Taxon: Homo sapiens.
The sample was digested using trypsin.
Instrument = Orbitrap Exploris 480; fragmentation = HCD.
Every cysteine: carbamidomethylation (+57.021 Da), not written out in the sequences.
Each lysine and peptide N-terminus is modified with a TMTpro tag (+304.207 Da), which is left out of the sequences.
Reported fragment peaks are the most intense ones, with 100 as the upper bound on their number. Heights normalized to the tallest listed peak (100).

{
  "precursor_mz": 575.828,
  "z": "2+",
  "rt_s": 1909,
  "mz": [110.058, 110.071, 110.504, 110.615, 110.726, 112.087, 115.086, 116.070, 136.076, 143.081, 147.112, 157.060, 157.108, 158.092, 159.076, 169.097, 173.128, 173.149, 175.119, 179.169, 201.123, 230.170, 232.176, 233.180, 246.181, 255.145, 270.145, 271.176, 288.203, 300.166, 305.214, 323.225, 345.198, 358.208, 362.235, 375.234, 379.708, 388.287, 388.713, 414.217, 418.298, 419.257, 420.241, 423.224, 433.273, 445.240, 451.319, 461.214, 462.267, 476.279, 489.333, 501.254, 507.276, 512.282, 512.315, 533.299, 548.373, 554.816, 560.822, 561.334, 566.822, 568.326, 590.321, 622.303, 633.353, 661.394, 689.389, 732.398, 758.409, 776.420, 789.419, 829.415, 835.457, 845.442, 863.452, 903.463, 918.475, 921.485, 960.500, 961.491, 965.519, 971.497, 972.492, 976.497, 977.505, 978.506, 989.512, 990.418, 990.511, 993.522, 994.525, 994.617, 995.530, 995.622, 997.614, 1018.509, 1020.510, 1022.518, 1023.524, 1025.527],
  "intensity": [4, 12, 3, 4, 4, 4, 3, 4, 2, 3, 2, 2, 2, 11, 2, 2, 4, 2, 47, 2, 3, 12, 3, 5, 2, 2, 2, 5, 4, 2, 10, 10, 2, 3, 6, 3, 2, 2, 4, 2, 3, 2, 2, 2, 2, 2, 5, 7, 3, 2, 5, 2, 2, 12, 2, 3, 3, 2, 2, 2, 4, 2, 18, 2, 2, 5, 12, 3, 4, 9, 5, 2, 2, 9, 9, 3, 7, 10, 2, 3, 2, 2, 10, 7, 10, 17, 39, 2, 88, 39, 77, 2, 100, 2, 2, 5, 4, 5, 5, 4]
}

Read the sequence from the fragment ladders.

With m/z 575.828 and charge 2+, the precursor has a neutral mass of 1149.641 Da.

y series, reading in from the C-terminus, initial value water plus a proton (19.018):
y1 175.119: +156.101 = R
y2 288.203: +113.084 = L/I
y3 375.234: +87.031 = S
y4 462.267: +87.033 = S
y5 561.334: +99.067 = V
y 732.398: +171.064 = a gap that fits G + N (order open)
y 789.419: +57.021 = G
Gap between the last y ion and the whole peptide (MH+): 361.23 = G with the terminal +304.21

From the N-terminus, the b series, with one proton (1.007) as its origin:
b1 362.235: +361.228 = G with the terminal +304.21
b2 419.257: +57.022 = G
b3 476.279: +57.022 = G
b4 533.299: +57.020 = G
b5 590.321: +57.022 = G
b6 689.389: +99.068 = V
b7 776.420: +87.031 = S
b8 863.452: +87.032 = S
Remainder from the last b ion to MH+ minus water: 269.19 = a gap that fits L/I + R (order open)

For the matched peptide, GGGGGVSSLR, the calculated mass is 1149.643 Da. The mass differences alone cannot distinguish L from I.

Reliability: 99%
What each peak is: y1 (175.119), y2 (288.203), y3 (375.234), y4 (462.267), y5 (561.334), y8 (732.398), y9 (789.419), b1 (362.235), b2 (419.257), b3 (476.279), b4 (533.299), b5 (590.321), b6 (689.389), b7 (776.420), b8 (863.452), y1-H2O (157.108), y1-NH3 (158.092), y2-NH3 (271.176), y3-NH3 (358.208), y4-NH3 (445.240), b7-H2O (758.409), b8-H2O (845.442), a6 (661.394), a8 (835.457), prec-H2O^2 (566.822), imm. R-NH3 (112.087), tag ion (305.214)